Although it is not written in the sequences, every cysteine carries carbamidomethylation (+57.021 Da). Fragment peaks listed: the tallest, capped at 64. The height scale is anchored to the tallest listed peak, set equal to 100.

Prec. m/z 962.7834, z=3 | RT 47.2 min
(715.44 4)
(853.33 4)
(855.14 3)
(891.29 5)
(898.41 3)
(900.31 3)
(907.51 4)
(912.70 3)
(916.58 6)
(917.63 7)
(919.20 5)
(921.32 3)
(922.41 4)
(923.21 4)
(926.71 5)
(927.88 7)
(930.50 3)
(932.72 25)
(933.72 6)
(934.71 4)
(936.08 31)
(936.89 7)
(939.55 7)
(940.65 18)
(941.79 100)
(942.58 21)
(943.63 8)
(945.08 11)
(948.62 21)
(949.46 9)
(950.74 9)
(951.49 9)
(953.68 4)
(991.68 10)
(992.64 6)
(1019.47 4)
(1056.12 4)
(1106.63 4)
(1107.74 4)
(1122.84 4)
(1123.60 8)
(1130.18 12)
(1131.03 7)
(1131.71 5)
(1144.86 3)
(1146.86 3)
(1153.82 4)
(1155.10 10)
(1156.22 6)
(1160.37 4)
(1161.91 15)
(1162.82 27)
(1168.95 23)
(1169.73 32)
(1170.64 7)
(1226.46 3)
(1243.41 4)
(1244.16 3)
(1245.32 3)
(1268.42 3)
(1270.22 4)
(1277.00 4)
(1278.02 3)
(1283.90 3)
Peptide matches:
* CCTKPESE[Methyl]RMPCTEDYLSLILNR (prob. 15%)
* CCTKPESERMPCTE[Methyl]DYLSLILNR (prob. 10%)
* CCTKPESER[Methyl]MPCTEDYLSLILNR (prob. 5%)
The peaks do not settle the modification site.
Matched peaks, assuming the first:
1168.95: y19++
948.62: b15++
1130.18: b18++
991.68: y8
992.64: y8 13C
715.44: y6
1106.63: y9

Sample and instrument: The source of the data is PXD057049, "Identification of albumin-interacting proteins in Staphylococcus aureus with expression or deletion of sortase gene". Species sampled: Staphylococcus aureus. Albumin-bead pull-down of bacterial protein extracts; SDS-PAGE, 5 gel slices per lane, in-gel trypsin digestion; nano reverse-phase C18 LC-MS/MS on LTQ-Orbitrap Elite, data-dependent top-6, label-free quantification. Conditions of this sample: genotype: wild type; treatment: albumin bait; extract: albumin pull-down. Enzyme: trypsin. Instrument = LTQ Orbitrap Elite; fragmentation = CID. Fragment masses are of low resolution, good to about 0.5 m/z.